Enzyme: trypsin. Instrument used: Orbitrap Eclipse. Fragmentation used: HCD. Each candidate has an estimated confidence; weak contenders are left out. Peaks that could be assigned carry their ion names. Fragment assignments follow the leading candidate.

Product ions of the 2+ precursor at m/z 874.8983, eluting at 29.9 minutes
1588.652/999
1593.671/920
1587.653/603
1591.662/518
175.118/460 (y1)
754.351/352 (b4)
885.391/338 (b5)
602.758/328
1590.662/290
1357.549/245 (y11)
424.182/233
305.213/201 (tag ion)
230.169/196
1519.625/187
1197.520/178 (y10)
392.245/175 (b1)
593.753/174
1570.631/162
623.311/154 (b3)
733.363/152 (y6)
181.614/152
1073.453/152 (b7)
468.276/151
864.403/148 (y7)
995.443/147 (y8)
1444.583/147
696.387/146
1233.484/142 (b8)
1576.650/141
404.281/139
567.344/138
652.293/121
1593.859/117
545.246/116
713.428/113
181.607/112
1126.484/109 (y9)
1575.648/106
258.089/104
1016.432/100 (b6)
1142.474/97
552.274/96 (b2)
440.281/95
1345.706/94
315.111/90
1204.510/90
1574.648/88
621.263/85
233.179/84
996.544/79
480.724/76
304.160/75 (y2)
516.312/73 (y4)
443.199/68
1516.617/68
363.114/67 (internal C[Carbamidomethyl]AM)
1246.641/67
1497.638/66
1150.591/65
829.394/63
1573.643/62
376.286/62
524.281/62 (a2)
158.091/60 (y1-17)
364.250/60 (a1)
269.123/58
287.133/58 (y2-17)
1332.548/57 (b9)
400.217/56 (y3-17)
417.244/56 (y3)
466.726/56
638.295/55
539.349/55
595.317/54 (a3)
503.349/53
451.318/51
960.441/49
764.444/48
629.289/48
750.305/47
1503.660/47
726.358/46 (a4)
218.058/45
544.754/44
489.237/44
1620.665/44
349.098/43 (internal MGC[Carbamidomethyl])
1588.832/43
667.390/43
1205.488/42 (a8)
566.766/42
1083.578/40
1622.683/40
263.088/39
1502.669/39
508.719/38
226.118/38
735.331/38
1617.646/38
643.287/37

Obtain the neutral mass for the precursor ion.
Evaluating 2 × (m/z − 1.00728) gives 1747.782 Da.

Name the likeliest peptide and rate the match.
1. [TMTpro]-SC[Carbamidomethyl]AMMMGC[Carbamidomethyl]VIER (confidence 99%)

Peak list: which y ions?
y1, y2, y3, y4, y6, y7, y8, y9, y10 and y11.

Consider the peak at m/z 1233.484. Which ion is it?
m/z 1233.484, ion b8, the first 8 residues (SCAMMMGC), charge 1+.

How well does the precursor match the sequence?
Taking 874.9009 as the calculated m/z, the error equals -3.0 ppm.